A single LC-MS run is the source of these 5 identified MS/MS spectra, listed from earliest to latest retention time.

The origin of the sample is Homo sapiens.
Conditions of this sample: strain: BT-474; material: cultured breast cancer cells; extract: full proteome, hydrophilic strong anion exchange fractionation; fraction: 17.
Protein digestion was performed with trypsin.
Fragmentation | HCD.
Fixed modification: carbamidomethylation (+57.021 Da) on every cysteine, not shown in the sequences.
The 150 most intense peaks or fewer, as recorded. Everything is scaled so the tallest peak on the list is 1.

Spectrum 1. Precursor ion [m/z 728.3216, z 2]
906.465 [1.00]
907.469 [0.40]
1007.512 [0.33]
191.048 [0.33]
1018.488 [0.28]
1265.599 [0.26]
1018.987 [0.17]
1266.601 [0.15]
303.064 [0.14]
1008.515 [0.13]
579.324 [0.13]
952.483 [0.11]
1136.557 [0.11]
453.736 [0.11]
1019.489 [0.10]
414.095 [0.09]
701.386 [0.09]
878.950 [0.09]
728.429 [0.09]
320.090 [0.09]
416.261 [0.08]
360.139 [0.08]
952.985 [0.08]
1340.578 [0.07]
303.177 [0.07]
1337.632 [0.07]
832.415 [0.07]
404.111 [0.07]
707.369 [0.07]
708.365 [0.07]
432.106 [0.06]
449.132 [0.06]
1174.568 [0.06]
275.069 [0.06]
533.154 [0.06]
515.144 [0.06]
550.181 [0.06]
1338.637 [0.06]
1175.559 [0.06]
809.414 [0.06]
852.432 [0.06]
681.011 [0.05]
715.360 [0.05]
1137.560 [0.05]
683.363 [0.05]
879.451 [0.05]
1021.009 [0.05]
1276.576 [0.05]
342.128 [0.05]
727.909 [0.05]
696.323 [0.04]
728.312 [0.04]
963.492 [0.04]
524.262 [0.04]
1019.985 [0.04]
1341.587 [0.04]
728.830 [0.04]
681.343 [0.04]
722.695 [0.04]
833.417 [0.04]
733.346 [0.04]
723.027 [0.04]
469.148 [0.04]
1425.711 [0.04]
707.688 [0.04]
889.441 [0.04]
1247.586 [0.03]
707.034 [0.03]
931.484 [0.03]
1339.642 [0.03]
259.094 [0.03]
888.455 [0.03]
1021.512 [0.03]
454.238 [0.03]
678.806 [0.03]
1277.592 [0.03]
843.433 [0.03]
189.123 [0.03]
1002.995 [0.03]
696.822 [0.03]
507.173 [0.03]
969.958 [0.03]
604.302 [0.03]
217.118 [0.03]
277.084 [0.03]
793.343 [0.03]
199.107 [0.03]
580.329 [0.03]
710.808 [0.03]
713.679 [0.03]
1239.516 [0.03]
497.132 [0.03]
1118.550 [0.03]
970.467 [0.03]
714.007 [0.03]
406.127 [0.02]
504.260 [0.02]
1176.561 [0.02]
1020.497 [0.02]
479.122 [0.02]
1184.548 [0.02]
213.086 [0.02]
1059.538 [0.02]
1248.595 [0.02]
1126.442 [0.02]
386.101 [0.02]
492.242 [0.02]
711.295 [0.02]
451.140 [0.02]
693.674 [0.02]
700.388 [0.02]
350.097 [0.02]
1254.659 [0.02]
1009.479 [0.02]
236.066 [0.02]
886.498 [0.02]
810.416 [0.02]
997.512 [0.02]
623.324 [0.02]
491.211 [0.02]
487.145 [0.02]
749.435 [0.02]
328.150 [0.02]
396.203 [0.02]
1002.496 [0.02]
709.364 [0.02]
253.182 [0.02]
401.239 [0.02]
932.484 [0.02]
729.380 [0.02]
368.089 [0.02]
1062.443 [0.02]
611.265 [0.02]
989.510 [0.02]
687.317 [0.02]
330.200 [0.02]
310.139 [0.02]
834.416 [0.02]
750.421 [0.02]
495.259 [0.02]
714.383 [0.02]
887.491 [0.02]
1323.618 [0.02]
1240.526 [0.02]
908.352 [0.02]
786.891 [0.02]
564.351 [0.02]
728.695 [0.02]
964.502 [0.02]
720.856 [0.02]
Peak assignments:
m/z 303.177: y2 +QR
m/z 416.261: y3 +L
m/z 579.324: y4 +Y
m/z 809.414: y6 +TE
m/z 906.465: y7 +P
m/z 453.736: y7^2+
m/z 1007.512: y8 +T
m/z 504.260: y8^2+
m/z 1136.557: y9 +E
m/z 1265.599: y10 +E
m/z 191.048: b1 +[Carbamyl]-M[Oxidation]
m/z 320.090: b2 +E
m/z 449.132: b3 +E
m/z 550.181: b4 +T
m/z 396.203: y6-H2O^2+
m/z 888.455: y7-H2O
m/z 889.441: y7-NH3
m/z 989.510: y8-H2O
m/z 495.259: y8-H2O^2+
m/z 1118.550: y9-H2O
m/z 1247.586: y10-H2O
m/z 696.323: prec-CH4SO^2+
m/z 199.107: TP internal
m/z 259.094: EE internal
m/z 310.139: ETP-H2O internal
m/z 328.150: ETP internal
m/z 342.128: EET-H2O internal
m/z 360.139: EET internal
m/z 491.211: PTEY internal
m/z 454.238: y7^2+ M+1
m/z 580.329: y4 M+1
m/z 696.822: prec-CH4SO^2+ M+1
m/z 810.416: y6 M+1
m/z 907.469: y7 M+1
m/z 1008.515: y8 M+1
m/z 1137.560: y9 M+1
m/z 1248.595: y10-H2O M+1
m/z 1266.601: y10 M+1
Proposed peptide: [Carbamyl]-M[Oxidation]EETPTEYLQR
Est. probability: 0.99

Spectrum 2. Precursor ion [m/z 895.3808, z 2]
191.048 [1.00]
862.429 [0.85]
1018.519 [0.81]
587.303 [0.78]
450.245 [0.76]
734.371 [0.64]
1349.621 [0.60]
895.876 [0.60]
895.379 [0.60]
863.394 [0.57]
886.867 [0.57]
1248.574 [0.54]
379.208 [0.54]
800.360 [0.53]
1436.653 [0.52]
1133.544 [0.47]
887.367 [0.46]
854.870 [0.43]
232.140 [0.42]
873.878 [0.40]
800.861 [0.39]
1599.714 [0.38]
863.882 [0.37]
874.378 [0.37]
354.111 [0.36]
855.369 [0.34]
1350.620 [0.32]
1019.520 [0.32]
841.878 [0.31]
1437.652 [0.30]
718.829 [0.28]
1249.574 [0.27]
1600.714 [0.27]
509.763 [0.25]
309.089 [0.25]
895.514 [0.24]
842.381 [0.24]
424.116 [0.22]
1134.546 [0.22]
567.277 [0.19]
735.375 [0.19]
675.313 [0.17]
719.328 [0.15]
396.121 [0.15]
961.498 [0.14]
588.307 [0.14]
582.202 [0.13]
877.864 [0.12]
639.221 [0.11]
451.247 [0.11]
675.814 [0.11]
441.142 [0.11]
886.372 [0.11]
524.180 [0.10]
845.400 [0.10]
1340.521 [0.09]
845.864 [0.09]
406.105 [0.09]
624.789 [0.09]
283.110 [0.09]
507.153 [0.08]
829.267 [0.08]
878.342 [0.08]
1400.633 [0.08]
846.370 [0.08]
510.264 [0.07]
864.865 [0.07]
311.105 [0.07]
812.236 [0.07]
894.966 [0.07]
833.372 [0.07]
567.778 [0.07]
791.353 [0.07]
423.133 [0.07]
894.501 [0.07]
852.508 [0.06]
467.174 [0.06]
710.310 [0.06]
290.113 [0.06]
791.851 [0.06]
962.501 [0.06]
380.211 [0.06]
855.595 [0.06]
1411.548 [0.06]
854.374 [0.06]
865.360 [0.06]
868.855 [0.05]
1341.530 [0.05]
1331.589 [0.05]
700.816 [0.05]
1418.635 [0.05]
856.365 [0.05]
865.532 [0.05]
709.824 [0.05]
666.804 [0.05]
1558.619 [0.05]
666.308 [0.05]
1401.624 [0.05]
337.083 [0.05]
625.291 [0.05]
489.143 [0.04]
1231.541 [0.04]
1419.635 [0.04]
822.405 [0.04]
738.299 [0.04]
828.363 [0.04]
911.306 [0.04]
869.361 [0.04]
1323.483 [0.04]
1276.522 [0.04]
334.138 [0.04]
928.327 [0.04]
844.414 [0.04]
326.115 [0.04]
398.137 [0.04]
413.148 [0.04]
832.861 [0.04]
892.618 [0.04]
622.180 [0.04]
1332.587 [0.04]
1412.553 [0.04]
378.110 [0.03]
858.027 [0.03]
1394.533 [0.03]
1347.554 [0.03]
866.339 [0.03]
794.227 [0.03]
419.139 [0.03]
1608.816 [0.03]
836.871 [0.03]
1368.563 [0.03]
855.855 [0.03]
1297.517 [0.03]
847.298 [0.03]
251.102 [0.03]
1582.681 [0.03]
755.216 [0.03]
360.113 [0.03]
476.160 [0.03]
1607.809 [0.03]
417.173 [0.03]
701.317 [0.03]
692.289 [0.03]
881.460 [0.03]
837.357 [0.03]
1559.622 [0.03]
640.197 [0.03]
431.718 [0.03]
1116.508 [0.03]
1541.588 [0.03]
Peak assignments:
m/z 232.140: y2 +GR
m/z 379.208: y3 +F
m/z 450.245: y4 +A
m/z 587.303: y5 +H
m/z 734.371: y6 +F
m/z 862.429: y7 +Q
m/z 431.718: y7^2+
m/z 961.498: y8 +V
m/z 1018.519: y9 +G
m/z 509.763: y9^2+
m/z 1133.544: y10 +D
m/z 567.277: y10^2+
m/z 1248.574: y11 +D
m/z 624.789: y11^2+
m/z 1349.621: y12 +T
m/z 675.313: y12^2+
m/z 1436.653: y13 +S
m/z 718.829: y13^2+
m/z 1599.714: y14 +Y
m/z 800.360: y14^2+
m/z 191.048: b1 +[Carbamyl]-M[Oxidation]
m/z 354.111: b2 +Y
m/z 441.142: b3 +S
m/z 829.267: b7
m/z 928.327: b8 +V
m/z 1340.521: b11 +QFH
m/z 1411.548: b12 +A
m/z 1558.619: b13 +F
m/z 845.400: y7-NH3
m/z 1116.508: y10-NH3
m/z 1231.541: y11-NH3
m/z 666.308: y12-H2O^2+
m/z 666.804: y12-NH3^2+
m/z 1418.635: y13-H2O
m/z 709.824: y13-H2O^2+
m/z 710.310: y13-NH3^2+
m/z 1582.681: y14-NH3
m/z 791.353: y14-H2O^2+
m/z 290.113: b2-CH4SO
m/z 423.133: b3-H2O
m/z 524.180: b4-H2O
m/z 1276.522: b11-CH4SO
m/z 1323.483: b11-NH3
m/z 1347.554: b12-CH4SO
m/z 1394.533: b12-NH3
m/z 1541.588: b13-NH3
m/z 326.115: a2
m/z 413.148: a3
m/z 886.372: prec-H2O^2+
m/z 886.867: prec-NH3^2+
m/z 895.379: prec^2+
m/z 251.102: YS internal
m/z 419.139: STDD internal
m/z 467.174: YSTD internal
m/z 380.211: y3 M+1
m/z 451.247: y4 M+1
m/z 510.264: y9^2+ M+1
m/z 567.778: y10^2+ M+1
m/z 588.307: y5 M+1
m/z 625.291: y11^2+ M+1
m/z 675.814: y12^2+ M+1
m/z 719.328: y13^2+ M+1
m/z 735.375: y6 M+1
m/z 791.851: y14-H2O^2+ M+1
m/z 800.861: y14^2+ M+1
m/z 887.367: prec-NH3^2+ M+1
m/z 895.876: prec^2+ M+1
m/z 962.501: y8 M+1
m/z 1019.520: y9 M+1
m/z 1134.546: y10 M+1
m/z 1249.574: y11 M+1
m/z 1341.530: b11 M+1
m/z 1350.620: y12 M+1
m/z 1412.553: b12 M+1
m/z 1419.635: y13-H2O M+1
m/z 1437.652: y13 M+1
m/z 1559.622: b13 M+1
m/z 1600.714: y14 M+1
Proposed peptide: [Carbamyl]-M[Oxidation]YSTDDGVQFHAFGR
Est. probability: 0.99

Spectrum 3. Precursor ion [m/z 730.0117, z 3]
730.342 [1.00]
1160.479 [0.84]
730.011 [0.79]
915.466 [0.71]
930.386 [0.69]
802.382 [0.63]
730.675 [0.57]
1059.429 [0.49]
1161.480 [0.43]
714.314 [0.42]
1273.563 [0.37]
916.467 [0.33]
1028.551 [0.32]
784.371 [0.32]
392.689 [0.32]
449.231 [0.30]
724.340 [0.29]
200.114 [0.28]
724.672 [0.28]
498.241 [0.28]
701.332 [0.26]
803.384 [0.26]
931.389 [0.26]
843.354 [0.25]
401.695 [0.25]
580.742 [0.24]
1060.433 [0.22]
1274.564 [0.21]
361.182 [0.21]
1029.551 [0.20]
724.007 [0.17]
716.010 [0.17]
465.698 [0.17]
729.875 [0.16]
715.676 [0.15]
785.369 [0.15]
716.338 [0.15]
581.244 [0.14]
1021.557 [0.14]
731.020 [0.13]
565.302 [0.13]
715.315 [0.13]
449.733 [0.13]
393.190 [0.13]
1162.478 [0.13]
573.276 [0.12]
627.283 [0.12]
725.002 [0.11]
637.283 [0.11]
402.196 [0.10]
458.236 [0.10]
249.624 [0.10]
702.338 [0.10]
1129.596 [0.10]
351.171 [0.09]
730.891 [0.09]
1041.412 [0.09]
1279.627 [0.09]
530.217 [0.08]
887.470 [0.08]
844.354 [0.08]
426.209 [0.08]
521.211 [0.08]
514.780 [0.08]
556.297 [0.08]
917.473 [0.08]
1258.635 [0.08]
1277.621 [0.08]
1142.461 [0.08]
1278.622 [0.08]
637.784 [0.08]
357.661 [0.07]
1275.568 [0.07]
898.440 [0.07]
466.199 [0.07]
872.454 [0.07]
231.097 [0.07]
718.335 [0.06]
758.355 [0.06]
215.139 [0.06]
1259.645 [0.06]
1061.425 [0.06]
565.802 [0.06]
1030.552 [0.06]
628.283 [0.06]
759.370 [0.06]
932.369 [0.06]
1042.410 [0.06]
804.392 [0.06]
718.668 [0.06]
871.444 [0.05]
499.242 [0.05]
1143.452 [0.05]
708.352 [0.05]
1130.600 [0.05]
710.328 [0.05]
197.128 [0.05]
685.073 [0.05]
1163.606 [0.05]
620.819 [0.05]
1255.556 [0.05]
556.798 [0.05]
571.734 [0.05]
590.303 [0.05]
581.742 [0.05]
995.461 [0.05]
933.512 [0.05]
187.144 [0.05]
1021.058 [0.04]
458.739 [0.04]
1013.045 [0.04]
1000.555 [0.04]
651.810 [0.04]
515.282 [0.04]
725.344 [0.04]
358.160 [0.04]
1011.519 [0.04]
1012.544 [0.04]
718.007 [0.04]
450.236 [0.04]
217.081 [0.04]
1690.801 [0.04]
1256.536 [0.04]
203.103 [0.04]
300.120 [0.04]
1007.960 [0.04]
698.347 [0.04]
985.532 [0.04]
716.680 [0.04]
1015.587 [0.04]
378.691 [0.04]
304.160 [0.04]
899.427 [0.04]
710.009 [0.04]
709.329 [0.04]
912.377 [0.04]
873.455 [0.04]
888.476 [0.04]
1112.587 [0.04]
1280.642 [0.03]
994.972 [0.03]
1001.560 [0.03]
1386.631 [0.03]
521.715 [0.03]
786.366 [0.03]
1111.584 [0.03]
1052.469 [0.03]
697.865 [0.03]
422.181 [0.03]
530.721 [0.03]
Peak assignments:
m/z 304.160: y2 +ER
m/z 361.182: y3 +G
m/z 498.241: y4 +H
m/z 249.624: y4^2+
m/z 627.283: y5 +E
m/z 714.314: y6 +S
m/z 357.661: y6^2+
m/z 843.354: y7 +E
m/z 422.181: y7^2+
m/z 930.386: y8 +S
m/z 465.698: y8^2+
m/z 1059.429: y9 +E
m/z 530.217: y9^2+
m/z 1160.479: y10 +T
m/z 580.742: y10^2+
m/z 1273.563: y11 +L
m/z 637.283: y11^2+
m/z 200.114: b1 +[Carbamyl]-R
m/z 426.209: b3 +PE
m/z 573.276: b4 +F
m/z 701.332: b5 +Q
m/z 351.171: b5^2+
m/z 802.382: b6 +T
m/z 401.695: b6^2+
m/z 915.466: b7 +L
m/z 458.236: b7^2+
m/z 1028.551: b8 +L
m/z 514.780: b8^2+
m/z 1129.596: b9 +T
m/z 565.302: b9^2+
m/z 1258.635: b10 +E
m/z 1690.801: b14
m/z 912.377: y8-H2O
m/z 1041.412: y9-H2O
m/z 521.211: y9-H2O^2+
m/z 1142.461: y10-H2O
m/z 571.734: y10-H2O^2+
m/z 1255.556: y11-H2O
m/z 1256.536: y11-NH3
m/z 784.371: b6-H2O
m/z 392.689: b6-H2O^2+
m/z 898.440: b7-NH3
m/z 449.231: b7-H2O^2+
m/z 1011.519: b8-NH3
m/z 1111.584: b9-H2O
m/z 556.297: b9-H2O^2+
m/z 620.819: b10-H2O^2+
m/z 887.470: a7
m/z 1000.555: a8
m/z 724.007: prec-H2O^3+
m/z 724.340: prec-NH3^3+
m/z 730.011: prec^3+
m/z 187.144: TL-CO internal
m/z 197.128: TL-H2O internal
m/z 203.103: TE-CO internal
m/z 215.139: TL internal
m/z 217.081: ES internal
m/z 231.097: TE internal
m/z 358.160: y6^2+ M+1
m/z 393.190: b6-H2O^2+ M+1
m/z 402.196: b6^2+ M+1
m/z 449.733: b7-H2O^2+ M+1
m/z 450.236: b7-H2O^2+ M+2
m/z 458.739: b7^2+ M+1
m/z 466.199: y8^2+ M+1
m/z 499.242: y4 M+1
m/z 515.282: b8^2+ M+1
m/z 521.715: y9-H2O^2+ M+1
m/z 530.721: y9^2+ M+1
m/z 556.798: b9-H2O^2+ M+1
m/z 565.802: b9^2+ M+1
m/z 581.244: y10^2+ M+1
m/z 581.742: y10^2+ M+2
m/z 628.283: y5 M+1
m/z 637.784: y11^2+ M+1
m/z 702.338: b5 M+1
m/z 715.315: y6 M+1
m/z 724.672: prec-NH3^3+ M+1
m/z 725.002: prec-NH3^3+ M+2
m/z 730.342: prec^3+ M+1
m/z 730.675: prec^3+ M+2
m/z 785.369: b6-H2O M+1
m/z 786.366: b6-H2O M+2
m/z 803.384: b6 M+1
m/z 804.392: b6 M+2
m/z 844.354: y7 M+1
m/z 888.476: a7 M+1
m/z 916.467: b7 M+1
m/z 917.473: b7 M+2
m/z 931.389: y8 M+1
m/z 1001.560: a8 M+1
m/z 1029.551: b8 M+1
m/z 1030.552: b8 M+2
m/z 1042.410: y9-H2O M+1
m/z 1060.433: y9 M+1
m/z 1112.587: b9-H2O M+1
m/z 1130.600: b9 M+1
m/z 1161.480: y10 M+1
m/z 1162.478: y10 M+2
m/z 1259.645: b10 M+1
m/z 1274.564: y11 M+1
m/z 1275.568: y11 M+2
Proposed peptide: [Carbamyl]-RPEFQTLLTESESEHGER
Est. probability: 0.99

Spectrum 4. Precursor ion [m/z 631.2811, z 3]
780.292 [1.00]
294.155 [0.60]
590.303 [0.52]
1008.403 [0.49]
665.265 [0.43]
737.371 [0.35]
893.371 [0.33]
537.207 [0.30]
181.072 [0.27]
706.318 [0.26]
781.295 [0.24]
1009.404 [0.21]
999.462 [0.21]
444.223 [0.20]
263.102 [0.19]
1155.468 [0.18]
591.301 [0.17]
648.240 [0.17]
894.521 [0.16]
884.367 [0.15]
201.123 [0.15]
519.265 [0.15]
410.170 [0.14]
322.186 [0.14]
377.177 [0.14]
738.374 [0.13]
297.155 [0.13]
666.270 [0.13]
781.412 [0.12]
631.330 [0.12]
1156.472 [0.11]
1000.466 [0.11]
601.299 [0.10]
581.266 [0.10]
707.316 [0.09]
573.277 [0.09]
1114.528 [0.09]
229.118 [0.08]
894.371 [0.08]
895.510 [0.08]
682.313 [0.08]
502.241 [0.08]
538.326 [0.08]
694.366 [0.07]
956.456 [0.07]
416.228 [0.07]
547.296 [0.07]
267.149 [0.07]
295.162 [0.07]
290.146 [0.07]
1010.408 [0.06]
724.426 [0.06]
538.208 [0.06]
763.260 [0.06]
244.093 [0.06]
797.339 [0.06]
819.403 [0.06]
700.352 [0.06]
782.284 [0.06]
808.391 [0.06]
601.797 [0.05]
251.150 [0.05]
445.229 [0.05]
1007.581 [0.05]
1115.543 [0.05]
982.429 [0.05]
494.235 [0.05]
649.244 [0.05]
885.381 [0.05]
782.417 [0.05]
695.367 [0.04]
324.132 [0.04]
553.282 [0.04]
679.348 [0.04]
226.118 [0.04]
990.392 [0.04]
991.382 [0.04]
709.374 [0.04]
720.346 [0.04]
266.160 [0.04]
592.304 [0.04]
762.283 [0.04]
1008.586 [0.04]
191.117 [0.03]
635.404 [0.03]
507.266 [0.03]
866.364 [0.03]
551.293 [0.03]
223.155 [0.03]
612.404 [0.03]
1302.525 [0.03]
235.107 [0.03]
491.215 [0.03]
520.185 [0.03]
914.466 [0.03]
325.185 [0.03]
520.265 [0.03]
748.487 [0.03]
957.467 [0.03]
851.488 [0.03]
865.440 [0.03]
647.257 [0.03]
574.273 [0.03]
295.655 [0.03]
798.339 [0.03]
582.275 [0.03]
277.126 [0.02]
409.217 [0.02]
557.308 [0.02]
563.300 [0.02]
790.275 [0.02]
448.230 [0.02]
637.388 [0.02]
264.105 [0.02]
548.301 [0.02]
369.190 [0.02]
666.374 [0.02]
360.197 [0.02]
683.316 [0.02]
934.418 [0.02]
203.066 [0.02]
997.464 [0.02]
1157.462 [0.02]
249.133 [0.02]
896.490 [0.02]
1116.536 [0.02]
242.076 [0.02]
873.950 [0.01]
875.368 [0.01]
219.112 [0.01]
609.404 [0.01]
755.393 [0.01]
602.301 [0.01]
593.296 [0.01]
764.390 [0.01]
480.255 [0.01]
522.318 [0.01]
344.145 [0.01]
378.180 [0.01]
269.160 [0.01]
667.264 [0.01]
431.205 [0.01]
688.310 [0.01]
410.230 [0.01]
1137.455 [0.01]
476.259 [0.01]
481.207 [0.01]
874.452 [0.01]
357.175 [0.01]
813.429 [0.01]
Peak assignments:
m/z 290.146: y2 +DR
m/z 377.177: y3 +S
m/z 537.207: y4 +C
m/z 665.265: y5 +Q
m/z 780.292: y6 +D
m/z 893.371: y7 +I
m/z 1008.403: y8 +D
m/z 1155.468: y9 +F
m/z 181.072: b1 +[Carbamyl]-H
m/z 294.155: b2 +I
m/z 448.230: b4 +PG
m/z 519.265: b5 +A
m/z 590.303: b6 +A
m/z 295.655: b6^2+
m/z 737.371: b7 +F
m/z 369.190: b7^2+
m/z 999.462: b9 +FD
m/z 520.185: y4-NH3
m/z 647.257: y5-H2O
m/z 648.240: y5-NH3
m/z 324.132: y5-H2O^2+
m/z 762.283: y6-H2O
m/z 763.260: y6-NH3
m/z 875.368: y7-H2O
m/z 990.392: y8-H2O
m/z 991.382: y8-NH3
m/z 1137.455: y9-H2O
m/z 266.160: a2
m/z 709.374: a7
m/z 191.117: AF-CO internal
m/z 201.123: DI-CO internal
m/z 203.066: SD internal
m/z 219.112: AF internal
m/z 226.118: PGA internal
m/z 229.118: DI internal
m/z 235.107: FD-CO internal
m/z 244.093: DQ internal
m/z 263.102: FD internal
m/z 297.155: PGAA internal
m/z 344.145: DID internal
m/z 357.175: IDQ internal
m/z 410.170: FFD internal
m/z 444.223: PGAAF internal
m/z 481.207: AFFD internal
m/z 491.215: FDID internal
m/z 264.105: FD internal M+1
m/z 378.180: y3 M+1
m/z 445.229: PGAAF internal M+1
m/z 520.265: b5 M+1
m/z 538.208: y4 M+1
m/z 591.301: b6 M+1
m/z 592.304: b6 M+2
m/z 649.244: y5-NH3 M+1
m/z 666.270: y5 M+1
m/z 738.374: b7 M+1
m/z 781.295: y6 M+1
m/z 894.371: y7 M+1
m/z 1000.466: b9 M+1
m/z 1009.404: y8 M+1
m/z 1010.408: y8 M+2
m/z 1156.472: y9 M+1
Proposed peptide: [Carbamyl]-HIPGAAFFDIDQCSDR
Est. probability: 0.99

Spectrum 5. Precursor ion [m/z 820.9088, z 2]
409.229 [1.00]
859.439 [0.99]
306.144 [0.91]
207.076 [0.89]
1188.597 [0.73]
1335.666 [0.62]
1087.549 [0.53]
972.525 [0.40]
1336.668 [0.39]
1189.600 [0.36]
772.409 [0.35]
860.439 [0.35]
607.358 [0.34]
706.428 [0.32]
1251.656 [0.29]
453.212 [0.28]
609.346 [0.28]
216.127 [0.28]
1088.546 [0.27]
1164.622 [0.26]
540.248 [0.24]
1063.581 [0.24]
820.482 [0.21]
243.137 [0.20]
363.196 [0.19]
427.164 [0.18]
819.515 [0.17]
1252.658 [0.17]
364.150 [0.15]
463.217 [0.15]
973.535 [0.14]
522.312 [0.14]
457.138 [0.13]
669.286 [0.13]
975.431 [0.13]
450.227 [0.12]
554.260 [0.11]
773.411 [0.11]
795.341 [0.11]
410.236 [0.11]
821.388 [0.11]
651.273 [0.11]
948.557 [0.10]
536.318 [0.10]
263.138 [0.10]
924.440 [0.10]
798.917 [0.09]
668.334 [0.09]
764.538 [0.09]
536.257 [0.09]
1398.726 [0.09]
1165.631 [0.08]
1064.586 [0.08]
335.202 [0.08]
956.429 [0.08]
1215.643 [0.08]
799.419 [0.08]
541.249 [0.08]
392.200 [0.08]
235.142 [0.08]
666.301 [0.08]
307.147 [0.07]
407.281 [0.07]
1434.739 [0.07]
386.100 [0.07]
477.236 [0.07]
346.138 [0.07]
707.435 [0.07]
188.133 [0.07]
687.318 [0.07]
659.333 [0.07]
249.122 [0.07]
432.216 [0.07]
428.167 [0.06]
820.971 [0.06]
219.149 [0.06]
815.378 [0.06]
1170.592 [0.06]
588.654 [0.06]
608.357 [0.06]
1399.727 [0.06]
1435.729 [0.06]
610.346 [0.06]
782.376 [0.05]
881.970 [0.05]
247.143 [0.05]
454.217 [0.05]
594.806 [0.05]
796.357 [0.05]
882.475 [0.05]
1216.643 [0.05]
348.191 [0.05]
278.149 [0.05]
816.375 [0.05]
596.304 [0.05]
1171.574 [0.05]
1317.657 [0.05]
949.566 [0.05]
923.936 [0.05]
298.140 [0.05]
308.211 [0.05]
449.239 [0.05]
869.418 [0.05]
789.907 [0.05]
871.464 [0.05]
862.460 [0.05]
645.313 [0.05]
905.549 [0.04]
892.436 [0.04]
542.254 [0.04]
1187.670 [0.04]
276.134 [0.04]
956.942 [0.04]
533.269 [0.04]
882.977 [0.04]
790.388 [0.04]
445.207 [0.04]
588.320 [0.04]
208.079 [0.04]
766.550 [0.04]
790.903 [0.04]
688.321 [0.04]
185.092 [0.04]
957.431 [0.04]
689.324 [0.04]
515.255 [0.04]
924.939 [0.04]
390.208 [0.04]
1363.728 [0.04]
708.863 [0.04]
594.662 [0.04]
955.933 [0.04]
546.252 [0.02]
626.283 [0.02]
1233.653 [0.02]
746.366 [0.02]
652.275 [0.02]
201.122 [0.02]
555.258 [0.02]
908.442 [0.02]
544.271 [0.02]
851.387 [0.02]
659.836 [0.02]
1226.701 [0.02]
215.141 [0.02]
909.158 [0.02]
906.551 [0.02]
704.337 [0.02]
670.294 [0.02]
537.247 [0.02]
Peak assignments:
m/z 409.229: y3 +PHR
m/z 522.312: y4 +I
m/z 609.346: y5 +S
m/z 772.409: y6 +Y
m/z 859.439: y7 +S
m/z 972.525: y8 +I
m/z 1087.549: y9 +D
m/z 1188.597: y10 +T
m/z 594.806: y10^2+
m/z 1335.666: y11 +F
m/z 668.334: y11^2+
m/z 1434.739: y12 +V
m/z 207.076: b1 +[Carbamyl]-Y
m/z 306.144: b2 +V
m/z 453.212: b3 +F
m/z 554.260: b4 +T
m/z 669.286: b5 +D
m/z 782.376: b6 +I
m/z 392.200: y3-NH3
m/z 1170.592: y10-H2O
m/z 1171.574: y10-NH3
m/z 1317.657: y11-H2O
m/z 659.333: y11-H2O^2+
m/z 708.863: y12-H2O^2+
m/z 651.273: b5-H2O
m/z 851.387: b7-H2O
m/z 278.149: a2
m/z 201.122: IS internal
m/z 219.149: VF-CO internal
m/z 247.143: VF internal
m/z 249.122: FT internal
m/z 346.138: FTD-H2O internal
m/z 348.191: VFT internal
m/z 364.150: FTD internal
m/z 463.217: VFTD internal
m/z 477.236: FTDI internal
m/z 208.079: b1 M+1
m/z 307.147: b2 M+1
m/z 410.236: y3 M+1
m/z 454.217: b3 M+1
m/z 555.258: b4 M+1
m/z 610.346: y5 M+1
m/z 652.275: b5-H2O M+1
m/z 659.836: y11-H2O^2+ M+1
m/z 670.294: b5 M+1
m/z 773.411: y6 M+1
m/z 860.439: y7 M+1
m/z 973.535: y8 M+1
m/z 1088.546: y9 M+1
m/z 1189.600: y10 M+1
m/z 1336.668: y11 M+1
Proposed peptide: [Carbamyl]-YVFTDISYSIPHR
Est. probability: 0.99